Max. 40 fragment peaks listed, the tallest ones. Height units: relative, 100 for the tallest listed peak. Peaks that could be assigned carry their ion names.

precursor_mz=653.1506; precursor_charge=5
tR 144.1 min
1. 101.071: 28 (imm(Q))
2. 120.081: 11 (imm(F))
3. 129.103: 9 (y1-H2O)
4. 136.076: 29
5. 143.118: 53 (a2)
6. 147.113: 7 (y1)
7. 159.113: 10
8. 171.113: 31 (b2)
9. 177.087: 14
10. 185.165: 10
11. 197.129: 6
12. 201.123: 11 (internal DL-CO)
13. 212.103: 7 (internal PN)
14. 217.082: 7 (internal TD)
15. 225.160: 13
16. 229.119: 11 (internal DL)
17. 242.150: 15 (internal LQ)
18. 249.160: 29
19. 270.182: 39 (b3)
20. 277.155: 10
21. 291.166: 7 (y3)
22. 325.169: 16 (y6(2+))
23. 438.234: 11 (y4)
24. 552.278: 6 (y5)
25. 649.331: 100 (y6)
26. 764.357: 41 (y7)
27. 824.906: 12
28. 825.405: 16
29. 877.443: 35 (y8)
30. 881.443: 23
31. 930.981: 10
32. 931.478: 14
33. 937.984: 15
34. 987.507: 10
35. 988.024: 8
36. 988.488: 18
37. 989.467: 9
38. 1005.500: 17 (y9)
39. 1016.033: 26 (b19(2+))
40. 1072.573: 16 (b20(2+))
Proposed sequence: GLVLGPIHKNQKDDVAQ(+0.98)TDLLQIDPNFGSK
Probability correct: 45%
Other possibilities: GLVLGPIHKN(+0.98)QKDDVAQTDLLQIDPNFGSK (confidence 25%); GLVLGPIHKNQ(+0.98)KDDVAQTDLLQIDPNFGSK (confidence 15%)
The peaks do not settle the modification site.

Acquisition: Taxonomy: Homo sapiens. The sample: strain: MCF7; material: cell line. Proteolysis was carried out with trypsin. The experiment used HCD for fragmentation.